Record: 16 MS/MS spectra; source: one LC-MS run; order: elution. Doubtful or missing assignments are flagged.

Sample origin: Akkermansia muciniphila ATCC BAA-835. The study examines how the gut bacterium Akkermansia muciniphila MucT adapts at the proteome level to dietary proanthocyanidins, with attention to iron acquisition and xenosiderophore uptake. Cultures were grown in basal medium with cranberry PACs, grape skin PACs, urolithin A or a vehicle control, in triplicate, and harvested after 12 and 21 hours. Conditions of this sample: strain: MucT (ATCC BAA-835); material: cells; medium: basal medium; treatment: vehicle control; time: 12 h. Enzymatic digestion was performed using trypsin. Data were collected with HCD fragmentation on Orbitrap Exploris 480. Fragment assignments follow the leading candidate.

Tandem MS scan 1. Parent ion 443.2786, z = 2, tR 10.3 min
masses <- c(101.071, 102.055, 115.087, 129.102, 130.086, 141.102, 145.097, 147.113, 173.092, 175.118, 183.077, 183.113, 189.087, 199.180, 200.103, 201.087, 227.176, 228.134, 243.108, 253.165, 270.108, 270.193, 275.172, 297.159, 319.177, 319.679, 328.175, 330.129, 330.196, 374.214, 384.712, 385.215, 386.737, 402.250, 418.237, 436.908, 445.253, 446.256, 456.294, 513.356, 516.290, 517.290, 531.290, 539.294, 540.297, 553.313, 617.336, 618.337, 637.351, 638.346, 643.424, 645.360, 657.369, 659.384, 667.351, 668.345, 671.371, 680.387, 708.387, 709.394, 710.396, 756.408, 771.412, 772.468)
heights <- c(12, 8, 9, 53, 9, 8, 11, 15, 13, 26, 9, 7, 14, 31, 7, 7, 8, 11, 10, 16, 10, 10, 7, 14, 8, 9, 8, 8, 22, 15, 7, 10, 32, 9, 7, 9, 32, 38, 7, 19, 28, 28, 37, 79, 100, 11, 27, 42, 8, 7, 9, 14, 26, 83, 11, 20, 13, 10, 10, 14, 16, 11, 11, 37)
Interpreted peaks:
ion	m/z
y1	175.118
y3	402.250
y4	531.290
y5	659.384
y5^2	330.196
y6	772.468
y6^2	386.737
b2	227.176
a2	199.180
imm(E)	102.055
First choice: ILKENLR, probability 80%
Neutral mass: 884.543 Da
Probable second peptide in the scan: LRPGDPATAAQAR [z=3] - b2 270.193, y3 374.214, y4 445.253, y5 516.290, b5 539.294, y6 617.336

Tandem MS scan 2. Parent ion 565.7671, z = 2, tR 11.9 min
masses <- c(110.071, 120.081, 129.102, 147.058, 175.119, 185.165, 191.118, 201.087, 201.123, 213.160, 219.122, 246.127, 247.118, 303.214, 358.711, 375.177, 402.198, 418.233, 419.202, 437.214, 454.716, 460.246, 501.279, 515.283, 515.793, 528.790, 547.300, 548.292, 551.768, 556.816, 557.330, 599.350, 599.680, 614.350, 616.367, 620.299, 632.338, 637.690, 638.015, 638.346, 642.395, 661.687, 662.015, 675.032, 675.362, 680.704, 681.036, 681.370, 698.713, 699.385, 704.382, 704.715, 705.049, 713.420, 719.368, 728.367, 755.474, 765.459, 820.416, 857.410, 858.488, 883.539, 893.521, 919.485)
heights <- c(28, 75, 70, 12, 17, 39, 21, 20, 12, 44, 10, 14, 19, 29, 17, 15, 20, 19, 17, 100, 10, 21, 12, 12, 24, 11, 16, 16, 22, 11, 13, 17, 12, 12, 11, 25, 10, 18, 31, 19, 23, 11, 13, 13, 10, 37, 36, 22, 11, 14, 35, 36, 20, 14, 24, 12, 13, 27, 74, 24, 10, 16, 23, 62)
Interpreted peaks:
ion	m/z
y1	175.119
y6	728.367
y7	857.410
a2	246.127
First choice: SWEGLGYYR, probability 40%
Neutral mass: 1129.520 Da
Probable second peptide in the scan: SGKEIVVKAEA [z=2] - b4 402.198, y4 418.233, b5 515.283, b6 614.350, y6 616.367, b7 713.420, y8 858.488

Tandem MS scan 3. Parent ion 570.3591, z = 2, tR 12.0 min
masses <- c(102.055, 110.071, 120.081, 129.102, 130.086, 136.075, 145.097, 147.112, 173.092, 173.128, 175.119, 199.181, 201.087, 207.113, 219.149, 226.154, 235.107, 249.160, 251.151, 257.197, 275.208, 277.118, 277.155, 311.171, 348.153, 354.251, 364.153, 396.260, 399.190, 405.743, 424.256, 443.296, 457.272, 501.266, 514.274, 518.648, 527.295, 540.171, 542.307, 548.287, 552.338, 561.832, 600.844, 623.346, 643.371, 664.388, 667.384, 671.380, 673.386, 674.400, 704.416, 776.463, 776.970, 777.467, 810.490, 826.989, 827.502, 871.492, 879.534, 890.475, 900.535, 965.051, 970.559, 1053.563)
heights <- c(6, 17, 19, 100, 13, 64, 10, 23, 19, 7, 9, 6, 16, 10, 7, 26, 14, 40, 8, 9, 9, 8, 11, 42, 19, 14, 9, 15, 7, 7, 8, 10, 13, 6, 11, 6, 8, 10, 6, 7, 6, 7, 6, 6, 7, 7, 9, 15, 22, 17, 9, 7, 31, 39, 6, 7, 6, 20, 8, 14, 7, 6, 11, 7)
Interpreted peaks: no assignments
First choice: unidentified
Neutral mass: 1138.704 Da

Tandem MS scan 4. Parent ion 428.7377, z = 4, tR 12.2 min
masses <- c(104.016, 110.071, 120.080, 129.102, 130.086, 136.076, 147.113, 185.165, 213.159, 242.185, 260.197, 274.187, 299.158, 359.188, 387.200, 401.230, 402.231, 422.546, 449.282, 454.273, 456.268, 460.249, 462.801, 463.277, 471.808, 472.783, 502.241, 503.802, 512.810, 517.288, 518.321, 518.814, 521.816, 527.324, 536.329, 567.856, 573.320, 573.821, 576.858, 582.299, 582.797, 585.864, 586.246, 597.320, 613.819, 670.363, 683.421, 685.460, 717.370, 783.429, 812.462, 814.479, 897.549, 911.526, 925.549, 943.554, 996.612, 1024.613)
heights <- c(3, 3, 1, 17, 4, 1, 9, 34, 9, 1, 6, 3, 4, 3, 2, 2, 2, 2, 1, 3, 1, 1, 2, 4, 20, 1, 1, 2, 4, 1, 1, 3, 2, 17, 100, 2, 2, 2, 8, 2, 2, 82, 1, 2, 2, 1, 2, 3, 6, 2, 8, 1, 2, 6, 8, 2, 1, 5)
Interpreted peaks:
ion	m/z
y1	147.113
y2	260.197
b6	717.370
b6^2	359.188
y1-18	129.102
y1-17	130.086
y2-18	242.185
First choice: KTCLDRGGSPSPPRLK, probability 45%
Neutral mass: 1710.922 Da

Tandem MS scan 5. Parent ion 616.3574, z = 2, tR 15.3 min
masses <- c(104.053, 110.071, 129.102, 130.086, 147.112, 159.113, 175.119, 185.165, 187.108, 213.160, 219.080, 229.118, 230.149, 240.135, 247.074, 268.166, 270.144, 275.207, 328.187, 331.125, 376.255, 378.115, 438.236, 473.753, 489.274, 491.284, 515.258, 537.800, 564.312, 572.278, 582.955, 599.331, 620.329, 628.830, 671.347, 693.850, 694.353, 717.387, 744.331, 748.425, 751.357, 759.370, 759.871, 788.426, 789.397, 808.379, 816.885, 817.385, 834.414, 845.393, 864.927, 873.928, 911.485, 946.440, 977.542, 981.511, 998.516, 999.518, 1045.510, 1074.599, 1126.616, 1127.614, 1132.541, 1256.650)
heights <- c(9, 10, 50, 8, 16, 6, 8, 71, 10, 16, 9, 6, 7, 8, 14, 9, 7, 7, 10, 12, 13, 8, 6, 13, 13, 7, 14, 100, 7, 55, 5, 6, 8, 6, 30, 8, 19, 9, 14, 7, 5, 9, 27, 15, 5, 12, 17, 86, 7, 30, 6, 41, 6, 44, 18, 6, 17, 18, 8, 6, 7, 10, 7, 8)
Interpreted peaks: no assignments
First choice: no reliable match
Neutral mass: 1230.700 Da
Seems to contain ions of: VLDMMEKSYKEDTKK [z=3] - y1 147.112, b2 213.160, y2 275.207, b3 328.187, y3 376.255, y4 491.284, y5 620.329, y6 748.425, y7 911.485, y8 998.516, y9 1126.616

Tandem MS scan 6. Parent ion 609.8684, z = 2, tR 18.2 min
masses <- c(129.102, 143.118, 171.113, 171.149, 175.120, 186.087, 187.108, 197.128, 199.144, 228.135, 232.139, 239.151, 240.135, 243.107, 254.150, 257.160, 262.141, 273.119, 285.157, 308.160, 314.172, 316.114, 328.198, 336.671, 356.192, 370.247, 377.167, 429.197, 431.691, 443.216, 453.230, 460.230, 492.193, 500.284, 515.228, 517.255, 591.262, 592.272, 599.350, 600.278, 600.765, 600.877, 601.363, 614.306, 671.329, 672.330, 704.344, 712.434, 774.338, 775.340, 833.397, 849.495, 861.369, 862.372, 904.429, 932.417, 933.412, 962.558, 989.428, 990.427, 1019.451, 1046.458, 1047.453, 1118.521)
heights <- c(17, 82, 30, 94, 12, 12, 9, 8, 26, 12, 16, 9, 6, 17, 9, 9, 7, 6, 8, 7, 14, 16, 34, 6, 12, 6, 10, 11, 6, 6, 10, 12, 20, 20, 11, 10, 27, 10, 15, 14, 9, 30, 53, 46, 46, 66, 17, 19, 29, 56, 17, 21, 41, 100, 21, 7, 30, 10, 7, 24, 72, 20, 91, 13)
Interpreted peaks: no assignments
First choice: not identified
Neutral mass: 1217.722 Da
Seems to contain ions of: GLGGASCGPGPMGR [z=2] - b2 171.113, y1 175.120, b3 228.135, y2 232.139, b4 285.157, b5 356.192, y4 460.230, y5 517.255, y6 614.306, y7 671.329, y8 774.338, y9 861.369, y11 989.428, y12 1046.458

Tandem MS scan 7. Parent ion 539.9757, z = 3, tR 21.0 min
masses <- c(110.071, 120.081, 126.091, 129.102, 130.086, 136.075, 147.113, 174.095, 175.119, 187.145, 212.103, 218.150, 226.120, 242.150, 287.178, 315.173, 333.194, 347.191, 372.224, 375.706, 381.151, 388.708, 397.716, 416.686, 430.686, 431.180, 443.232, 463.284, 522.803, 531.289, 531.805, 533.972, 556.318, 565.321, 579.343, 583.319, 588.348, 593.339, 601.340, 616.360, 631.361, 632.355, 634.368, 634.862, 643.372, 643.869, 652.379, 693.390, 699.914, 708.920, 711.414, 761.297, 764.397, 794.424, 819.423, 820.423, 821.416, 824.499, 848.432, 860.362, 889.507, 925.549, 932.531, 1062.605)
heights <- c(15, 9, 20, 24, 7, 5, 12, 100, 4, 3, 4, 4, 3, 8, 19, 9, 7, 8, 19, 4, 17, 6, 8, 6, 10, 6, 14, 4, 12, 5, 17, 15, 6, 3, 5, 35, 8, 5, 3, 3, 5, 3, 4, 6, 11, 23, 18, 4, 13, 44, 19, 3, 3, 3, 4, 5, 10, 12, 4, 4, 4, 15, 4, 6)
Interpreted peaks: no assignments
First choice: no peptide assigned
Neutral mass: 1616.905 Da

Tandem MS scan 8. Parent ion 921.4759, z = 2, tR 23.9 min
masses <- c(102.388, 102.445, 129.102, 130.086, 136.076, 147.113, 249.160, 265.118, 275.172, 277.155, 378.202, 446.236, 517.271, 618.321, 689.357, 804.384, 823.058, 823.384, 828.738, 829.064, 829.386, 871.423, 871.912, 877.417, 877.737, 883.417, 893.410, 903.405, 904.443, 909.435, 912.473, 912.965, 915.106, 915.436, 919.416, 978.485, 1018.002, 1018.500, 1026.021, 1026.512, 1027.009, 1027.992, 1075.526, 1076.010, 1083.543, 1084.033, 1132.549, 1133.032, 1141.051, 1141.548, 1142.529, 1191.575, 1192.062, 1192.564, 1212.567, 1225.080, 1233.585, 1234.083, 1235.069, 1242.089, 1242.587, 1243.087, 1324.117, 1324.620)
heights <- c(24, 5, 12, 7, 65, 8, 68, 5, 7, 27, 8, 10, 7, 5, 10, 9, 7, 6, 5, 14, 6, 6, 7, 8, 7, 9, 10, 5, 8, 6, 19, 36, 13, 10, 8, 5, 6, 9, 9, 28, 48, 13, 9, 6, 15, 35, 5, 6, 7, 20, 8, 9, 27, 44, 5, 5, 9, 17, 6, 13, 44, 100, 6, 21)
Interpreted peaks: no assignments
First choice: no peptide assigned
Neutral mass: 1840.937 Da

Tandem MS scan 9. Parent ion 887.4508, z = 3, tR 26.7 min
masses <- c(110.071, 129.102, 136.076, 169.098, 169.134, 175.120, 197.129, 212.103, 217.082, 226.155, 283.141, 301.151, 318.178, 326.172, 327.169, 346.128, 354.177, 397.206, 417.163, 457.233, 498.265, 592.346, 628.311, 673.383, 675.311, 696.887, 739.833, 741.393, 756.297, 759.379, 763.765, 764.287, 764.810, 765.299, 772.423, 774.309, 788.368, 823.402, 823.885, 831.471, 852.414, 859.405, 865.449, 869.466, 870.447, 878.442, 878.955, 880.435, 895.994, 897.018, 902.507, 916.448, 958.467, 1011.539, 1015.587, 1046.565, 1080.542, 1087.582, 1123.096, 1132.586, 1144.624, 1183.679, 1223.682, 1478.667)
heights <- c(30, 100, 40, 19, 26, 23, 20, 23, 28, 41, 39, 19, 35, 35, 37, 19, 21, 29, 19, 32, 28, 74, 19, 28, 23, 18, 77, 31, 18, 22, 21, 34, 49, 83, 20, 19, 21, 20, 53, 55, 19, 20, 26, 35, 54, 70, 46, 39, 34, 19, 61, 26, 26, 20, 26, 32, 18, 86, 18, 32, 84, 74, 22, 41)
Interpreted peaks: no assignments
First choice: no peptide assigned
Neutral mass: 2659.331 Da

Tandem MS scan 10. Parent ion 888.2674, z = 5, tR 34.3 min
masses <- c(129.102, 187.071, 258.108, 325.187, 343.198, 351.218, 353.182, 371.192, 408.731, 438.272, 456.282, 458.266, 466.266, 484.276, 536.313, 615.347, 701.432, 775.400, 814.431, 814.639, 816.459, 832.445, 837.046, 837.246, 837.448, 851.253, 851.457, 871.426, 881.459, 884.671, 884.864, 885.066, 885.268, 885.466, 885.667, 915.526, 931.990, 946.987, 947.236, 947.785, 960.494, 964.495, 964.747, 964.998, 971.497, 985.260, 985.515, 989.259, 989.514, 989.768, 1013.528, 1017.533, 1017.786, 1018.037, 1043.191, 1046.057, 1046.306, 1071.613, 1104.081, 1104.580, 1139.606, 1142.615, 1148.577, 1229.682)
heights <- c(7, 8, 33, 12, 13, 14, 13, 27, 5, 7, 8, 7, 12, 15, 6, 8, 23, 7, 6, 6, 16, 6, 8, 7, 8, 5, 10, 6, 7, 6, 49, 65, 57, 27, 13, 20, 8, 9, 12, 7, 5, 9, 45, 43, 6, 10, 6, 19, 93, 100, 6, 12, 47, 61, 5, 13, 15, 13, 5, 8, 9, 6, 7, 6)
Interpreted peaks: no assignments
First choice: not identified
Neutral mass: 4436.301 Da

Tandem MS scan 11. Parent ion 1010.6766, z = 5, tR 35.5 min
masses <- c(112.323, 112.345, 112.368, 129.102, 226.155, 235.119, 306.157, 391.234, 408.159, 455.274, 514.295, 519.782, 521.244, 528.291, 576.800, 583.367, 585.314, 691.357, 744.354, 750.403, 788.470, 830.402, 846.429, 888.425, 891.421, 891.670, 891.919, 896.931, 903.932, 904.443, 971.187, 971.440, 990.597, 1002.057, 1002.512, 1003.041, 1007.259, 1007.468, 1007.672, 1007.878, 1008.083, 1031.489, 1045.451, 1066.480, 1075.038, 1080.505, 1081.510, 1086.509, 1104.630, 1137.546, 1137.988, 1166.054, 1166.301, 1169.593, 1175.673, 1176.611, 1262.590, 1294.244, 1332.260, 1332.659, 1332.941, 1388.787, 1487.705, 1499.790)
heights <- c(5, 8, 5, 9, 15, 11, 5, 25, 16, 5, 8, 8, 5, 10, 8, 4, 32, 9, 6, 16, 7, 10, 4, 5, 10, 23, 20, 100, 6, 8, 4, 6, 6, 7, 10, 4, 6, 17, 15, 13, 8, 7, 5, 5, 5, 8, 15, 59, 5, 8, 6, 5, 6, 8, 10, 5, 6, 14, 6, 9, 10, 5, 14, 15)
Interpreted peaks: no assignments
First choice: unassigned
Neutral mass: 5048.347 Da

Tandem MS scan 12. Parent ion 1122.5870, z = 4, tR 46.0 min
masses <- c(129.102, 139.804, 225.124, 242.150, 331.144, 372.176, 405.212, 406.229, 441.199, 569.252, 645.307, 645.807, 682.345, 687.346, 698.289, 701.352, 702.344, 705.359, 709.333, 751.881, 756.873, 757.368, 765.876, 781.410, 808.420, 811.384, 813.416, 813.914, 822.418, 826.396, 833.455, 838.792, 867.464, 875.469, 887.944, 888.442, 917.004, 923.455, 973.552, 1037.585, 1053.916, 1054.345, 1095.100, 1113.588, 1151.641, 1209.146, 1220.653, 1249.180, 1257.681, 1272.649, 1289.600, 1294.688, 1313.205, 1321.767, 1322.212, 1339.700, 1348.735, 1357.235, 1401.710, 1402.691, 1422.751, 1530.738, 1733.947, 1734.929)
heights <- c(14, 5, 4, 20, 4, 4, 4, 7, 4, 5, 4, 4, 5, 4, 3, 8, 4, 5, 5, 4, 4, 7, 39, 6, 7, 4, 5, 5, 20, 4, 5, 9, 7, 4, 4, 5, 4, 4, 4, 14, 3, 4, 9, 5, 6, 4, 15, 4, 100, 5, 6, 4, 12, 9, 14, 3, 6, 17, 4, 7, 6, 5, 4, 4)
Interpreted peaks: no assignments
First choice: no reliable match
Neutral mass: 4486.319 Da

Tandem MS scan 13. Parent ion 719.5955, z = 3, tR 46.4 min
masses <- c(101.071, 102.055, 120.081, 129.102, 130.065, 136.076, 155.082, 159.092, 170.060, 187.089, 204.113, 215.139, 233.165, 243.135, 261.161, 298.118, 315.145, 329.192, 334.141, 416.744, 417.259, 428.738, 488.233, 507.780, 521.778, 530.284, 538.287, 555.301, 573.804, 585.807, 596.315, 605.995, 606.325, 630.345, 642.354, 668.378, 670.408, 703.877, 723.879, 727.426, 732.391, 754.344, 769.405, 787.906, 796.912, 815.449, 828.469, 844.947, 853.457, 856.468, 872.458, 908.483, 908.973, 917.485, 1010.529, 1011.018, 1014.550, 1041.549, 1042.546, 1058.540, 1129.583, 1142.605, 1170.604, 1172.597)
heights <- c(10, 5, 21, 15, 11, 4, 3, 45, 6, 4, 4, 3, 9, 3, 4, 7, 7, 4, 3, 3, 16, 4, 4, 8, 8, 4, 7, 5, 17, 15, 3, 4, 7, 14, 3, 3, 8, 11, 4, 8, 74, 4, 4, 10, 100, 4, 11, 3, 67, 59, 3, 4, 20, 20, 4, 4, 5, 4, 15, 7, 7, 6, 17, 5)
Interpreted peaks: no assignments
First choice: unassigned
Neutral mass: 2155.765 Da
Seems to contain ions of: FIRPGVGEWQIEGFLANEFISRGPR [z=4] - b2 261.161, y3 329.192, b3 417.259, b6 670.408, b7 727.426, b8 856.468, b9 1042.546, b10 1170.604

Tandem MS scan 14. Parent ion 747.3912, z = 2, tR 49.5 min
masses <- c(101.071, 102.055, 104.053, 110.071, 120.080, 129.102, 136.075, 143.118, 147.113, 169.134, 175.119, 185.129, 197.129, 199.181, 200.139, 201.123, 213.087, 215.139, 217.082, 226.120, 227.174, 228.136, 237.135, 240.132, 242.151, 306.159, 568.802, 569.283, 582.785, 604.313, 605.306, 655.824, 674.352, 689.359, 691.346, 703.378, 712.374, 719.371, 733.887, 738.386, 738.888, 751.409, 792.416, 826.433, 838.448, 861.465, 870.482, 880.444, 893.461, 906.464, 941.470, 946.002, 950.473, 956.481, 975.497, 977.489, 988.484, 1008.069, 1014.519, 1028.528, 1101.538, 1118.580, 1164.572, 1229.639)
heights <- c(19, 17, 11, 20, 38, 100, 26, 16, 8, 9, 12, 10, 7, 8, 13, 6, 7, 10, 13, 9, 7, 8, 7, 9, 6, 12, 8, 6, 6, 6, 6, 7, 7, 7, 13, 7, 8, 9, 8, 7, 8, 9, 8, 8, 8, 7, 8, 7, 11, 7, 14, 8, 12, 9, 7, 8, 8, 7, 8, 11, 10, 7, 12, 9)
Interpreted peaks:
ion	m/z
y1	147.113
y7	738.386
y9	880.444
y10	977.489
b14^2	674.352
y1-18	129.102
parent-17^2	738.888
imm(E)	102.055
imm(M)	104.053
imm(Y)	136.075
First choice: KLAGM[Oxidation]PAAEGGYGKK, probability 35%
Neutral mass: 1492.768 Da

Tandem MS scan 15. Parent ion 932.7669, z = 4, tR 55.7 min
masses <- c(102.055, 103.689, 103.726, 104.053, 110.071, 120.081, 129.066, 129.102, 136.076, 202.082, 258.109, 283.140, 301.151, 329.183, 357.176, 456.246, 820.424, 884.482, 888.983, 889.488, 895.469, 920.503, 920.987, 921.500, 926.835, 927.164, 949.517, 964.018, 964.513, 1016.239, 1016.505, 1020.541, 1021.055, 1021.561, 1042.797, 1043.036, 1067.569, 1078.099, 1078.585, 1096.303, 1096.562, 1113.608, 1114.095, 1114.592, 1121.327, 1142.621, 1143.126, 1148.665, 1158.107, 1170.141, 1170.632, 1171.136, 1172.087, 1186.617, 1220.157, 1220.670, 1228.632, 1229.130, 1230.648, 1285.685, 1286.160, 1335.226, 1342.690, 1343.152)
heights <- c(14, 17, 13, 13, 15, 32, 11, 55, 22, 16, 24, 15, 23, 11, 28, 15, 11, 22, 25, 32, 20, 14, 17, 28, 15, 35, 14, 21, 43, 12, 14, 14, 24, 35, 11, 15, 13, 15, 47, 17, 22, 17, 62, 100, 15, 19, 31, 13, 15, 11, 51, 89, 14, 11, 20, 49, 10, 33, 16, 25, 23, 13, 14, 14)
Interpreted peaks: no assignments
First choice: not identified
Neutral mass: 3727.038 Da

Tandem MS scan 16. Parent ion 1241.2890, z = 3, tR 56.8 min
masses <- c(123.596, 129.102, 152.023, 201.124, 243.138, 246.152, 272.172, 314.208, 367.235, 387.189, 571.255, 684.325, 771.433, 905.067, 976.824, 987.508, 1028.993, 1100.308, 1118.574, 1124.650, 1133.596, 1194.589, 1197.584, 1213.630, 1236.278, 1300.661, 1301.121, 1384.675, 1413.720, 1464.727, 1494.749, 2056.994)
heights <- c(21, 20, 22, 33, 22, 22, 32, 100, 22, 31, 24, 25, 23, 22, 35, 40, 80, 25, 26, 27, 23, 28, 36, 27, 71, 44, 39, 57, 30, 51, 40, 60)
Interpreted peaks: no assignments
First choice: no confident match
Neutral mass: 3720.845 Da